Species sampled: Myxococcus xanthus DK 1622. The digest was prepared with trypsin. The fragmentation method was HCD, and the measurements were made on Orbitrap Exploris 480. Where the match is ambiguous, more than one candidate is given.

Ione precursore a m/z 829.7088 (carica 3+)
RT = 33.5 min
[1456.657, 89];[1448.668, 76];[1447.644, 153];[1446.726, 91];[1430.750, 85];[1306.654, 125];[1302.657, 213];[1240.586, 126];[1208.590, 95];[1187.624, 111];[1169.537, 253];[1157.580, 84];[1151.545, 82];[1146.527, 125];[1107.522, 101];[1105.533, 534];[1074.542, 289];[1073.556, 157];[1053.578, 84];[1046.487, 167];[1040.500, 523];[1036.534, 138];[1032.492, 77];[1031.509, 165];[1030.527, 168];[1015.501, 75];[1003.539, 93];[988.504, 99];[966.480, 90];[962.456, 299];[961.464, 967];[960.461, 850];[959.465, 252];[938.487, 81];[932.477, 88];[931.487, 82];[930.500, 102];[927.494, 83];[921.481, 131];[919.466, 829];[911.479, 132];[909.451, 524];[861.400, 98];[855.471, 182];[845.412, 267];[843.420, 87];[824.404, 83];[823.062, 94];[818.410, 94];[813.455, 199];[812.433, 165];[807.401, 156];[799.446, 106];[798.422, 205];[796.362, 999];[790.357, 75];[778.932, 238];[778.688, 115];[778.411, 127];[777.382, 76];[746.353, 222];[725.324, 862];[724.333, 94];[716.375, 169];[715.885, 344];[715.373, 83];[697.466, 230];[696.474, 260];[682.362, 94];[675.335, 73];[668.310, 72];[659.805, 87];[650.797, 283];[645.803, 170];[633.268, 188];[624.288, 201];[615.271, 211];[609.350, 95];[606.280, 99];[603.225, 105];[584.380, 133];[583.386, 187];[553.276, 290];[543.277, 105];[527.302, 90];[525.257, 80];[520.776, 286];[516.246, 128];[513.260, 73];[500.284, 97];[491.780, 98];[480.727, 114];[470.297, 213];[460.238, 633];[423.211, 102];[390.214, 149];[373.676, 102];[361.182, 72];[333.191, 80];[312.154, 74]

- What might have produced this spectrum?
  M[+15.9949]ATANQLVDADTAEMIAGDYGWK
Assignment confidence: confident

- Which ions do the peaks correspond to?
  796.362 = y7, 961.464 = b9 isotope, 725.324 = y6, 960.461 = b9, 909.451 = y8, 1040.500 = y9, 553.276 = y4, 845.412 = b8, 1169.537 = y10, 746.353 = b7, 633.268 = b6, 1447.644 = b14, 390.214 = y3, 1240.586 = y11, 1146.527 = b11, 1456.657 = y13, 333.191 = y2, 668.310 = y5

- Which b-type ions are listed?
  b6, b7, b8, b9, b11 and b14.

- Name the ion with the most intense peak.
  It is y7 at m/z 796.362: the last 7 residues (AGDYGWK), charge 1+.

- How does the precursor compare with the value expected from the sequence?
  The mass error is -1.9 ppm, as the calculated m/z is 829.7104.

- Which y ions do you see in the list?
  y2, y3, y4, y5, y6, y7, y8, y9, y10, y11 and y13.